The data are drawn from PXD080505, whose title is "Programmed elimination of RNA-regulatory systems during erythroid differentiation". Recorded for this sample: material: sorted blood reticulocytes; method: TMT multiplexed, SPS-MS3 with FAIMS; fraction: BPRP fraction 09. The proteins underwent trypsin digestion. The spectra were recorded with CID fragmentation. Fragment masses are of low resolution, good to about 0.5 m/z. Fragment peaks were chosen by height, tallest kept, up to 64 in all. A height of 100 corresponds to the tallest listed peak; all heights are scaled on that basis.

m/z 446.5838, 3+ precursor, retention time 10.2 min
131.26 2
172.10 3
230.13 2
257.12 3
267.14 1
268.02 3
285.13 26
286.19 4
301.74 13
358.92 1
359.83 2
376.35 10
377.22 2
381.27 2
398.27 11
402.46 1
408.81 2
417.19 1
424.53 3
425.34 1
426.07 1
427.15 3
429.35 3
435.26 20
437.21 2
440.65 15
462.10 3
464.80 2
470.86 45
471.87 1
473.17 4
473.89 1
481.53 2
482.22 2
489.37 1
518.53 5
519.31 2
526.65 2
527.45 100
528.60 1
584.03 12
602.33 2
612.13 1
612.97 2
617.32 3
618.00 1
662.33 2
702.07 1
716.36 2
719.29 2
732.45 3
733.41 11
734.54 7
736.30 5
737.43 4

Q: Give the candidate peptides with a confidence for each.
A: NGLLSHNPEK(tmt) - almost certain, 99%

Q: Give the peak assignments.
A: b2 = 172.10, a3 = 257.12, b3 = 285.13, y3 2+ = 301.74, y1 = 376.35, y1 iso1 = 377.22, b4 = 398.27, precursor-H2O 3+ = 440.65, y6 2+ = 470.86, y7 2+ = 527.45, y8 2+ = 584.03, b7 = 736.30

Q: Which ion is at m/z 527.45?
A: m/z 527.45 is assigned as y7 2+, that is, the last 7 residues (LSHNPEK), charge 2+.

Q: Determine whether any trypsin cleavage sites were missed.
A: Zero missed sites.

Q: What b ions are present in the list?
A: b2, b3, b4 and b7.